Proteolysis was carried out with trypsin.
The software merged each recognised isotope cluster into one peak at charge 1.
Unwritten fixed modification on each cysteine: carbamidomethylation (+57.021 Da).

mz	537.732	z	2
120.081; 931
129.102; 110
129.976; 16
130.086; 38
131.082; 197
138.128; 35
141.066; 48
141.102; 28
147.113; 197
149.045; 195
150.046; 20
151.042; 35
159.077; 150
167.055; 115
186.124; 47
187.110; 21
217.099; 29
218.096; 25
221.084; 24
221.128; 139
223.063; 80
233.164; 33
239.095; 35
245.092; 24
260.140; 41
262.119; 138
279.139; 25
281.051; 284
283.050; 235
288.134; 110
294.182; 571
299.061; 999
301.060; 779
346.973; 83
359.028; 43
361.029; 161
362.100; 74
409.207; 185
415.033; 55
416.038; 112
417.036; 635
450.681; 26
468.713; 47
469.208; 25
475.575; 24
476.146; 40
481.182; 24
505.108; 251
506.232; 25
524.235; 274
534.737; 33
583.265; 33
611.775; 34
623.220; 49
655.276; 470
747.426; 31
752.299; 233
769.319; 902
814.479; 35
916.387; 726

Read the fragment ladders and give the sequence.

The 2+ precursor at m/z 537.732 corresponds to a neutral mass of 1073.449 Da.

y ladder, starting at 19.018 for water plus a proton, read from the C-terminus:
y1 147.113: +128.095 = K
y2 294.182: +147.069 = F
y3 409.207: +115.025 = D
y4 524.235: +115.028 = D
y5 655.276: +131.041 = M
y6 769.319: +114.043 = N
y7 916.387: +147.068 = F
From: last y ion; to: whole peptide (MH+); difference: 158.07 = a gap consistent with A + S, or G + T

Combined: [158.07]FNMDDFK. These steps give only the mass of each gap.

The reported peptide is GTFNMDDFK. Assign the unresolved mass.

158.07 Da is GT, whose residues add up to 158.069.
Its calculated mass is 1073.449 Da, and the precursor gives 1073.449.

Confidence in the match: high
Fragment assignments: immonium F (120.081), y1-H2O (129.102), y1-NH3 (130.086), a2 (131.082), b2-H2O (141.066), y1 (147.113), b2 (159.077), FN internal (262.119), b3-H2O (288.134), y2 (294.182), MDD internal (362.100), y3 (409.207), NMDD internal (476.146), y4 (524.235), y5 (655.276), y6-NH3 (752.299), y6 (769.319), y7 (916.387)